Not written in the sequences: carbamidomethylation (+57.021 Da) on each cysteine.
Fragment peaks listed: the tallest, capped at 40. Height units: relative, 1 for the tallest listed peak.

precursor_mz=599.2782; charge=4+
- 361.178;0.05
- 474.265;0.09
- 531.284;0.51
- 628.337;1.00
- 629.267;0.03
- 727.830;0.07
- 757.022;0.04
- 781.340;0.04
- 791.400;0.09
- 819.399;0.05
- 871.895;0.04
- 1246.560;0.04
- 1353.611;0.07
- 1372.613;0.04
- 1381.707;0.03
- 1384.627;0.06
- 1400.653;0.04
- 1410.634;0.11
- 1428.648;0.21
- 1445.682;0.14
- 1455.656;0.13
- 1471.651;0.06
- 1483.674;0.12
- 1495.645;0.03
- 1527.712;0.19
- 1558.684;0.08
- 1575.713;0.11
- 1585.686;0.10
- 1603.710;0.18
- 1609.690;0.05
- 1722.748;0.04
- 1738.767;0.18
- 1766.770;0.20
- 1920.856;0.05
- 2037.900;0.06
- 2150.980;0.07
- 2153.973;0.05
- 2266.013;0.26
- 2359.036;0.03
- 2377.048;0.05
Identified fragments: -
ID: no confident match
Neutral mass: 2393.084 Da

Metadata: The sample was sourced from Mus musculus. Conditions of this sample: material: sperm from caudal epididymis; time: 8 weeks old; multiplexed genotypes: Tmem232 knockout and wild type. Protein cleavage by trypsin. These spectra were measured on timsTOF Pro. Charge deconvolution was applied to those fragments whose charge was readable.